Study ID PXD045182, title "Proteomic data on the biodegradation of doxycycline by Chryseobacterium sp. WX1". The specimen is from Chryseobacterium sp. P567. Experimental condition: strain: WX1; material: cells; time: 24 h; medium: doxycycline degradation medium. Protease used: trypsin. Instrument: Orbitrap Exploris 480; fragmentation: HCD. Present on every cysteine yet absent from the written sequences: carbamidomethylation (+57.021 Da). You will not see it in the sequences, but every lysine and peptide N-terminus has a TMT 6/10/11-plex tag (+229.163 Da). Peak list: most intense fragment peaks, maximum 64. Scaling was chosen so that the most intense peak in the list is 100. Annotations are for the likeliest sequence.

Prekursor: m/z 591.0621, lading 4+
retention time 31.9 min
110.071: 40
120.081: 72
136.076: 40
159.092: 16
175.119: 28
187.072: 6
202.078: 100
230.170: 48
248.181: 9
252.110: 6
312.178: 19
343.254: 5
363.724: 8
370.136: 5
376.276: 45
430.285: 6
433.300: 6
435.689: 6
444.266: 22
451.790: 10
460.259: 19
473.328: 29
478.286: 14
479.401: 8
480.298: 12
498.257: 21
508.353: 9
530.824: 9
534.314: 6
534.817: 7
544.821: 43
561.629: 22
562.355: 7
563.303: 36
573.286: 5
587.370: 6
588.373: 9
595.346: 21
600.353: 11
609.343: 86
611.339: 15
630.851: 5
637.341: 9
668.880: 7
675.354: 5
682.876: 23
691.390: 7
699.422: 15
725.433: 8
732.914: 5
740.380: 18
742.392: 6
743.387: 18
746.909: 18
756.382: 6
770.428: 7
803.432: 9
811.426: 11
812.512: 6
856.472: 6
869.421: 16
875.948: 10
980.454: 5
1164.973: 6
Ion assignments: 175.12 is y1 +R, 312.18 is y2 +H, 498.26 is y3 +W, 611.34 is y4 +L, 740.38 is y5 +E, 869.42 is y6 +E, 430.29 is b2 +SI, 451.79 is b4++ +DK, 480.30 is b5++ +G, 544.82 is b6++ +E, 609.34 is b7++ +E, 682.88 is b8++ +F, 746.91 is b9++ +Q, 811.43 is b10++ +E, 875.95 is b11++ +E, 980.45 is y7-NH3, 187.07 is internal GE, 110.07 is immonium H, 120.08 is immonium F, 159.09 is immonium W, 230.17 is whole tag
Candidates, best first: {"SIDKGEEFQEELWHR": "confident, 99%"}
Elemental formula: C100[13C]8H163N25[15N]2O32
Precursor error: +1.1 ppm
Backbone bonds with an ion: 12 of 14
Measured neutral mass: 2360.219 Da
Peptide ends: one end was not made by the enzyme
Order taken from the database: S1-I2, D3-K4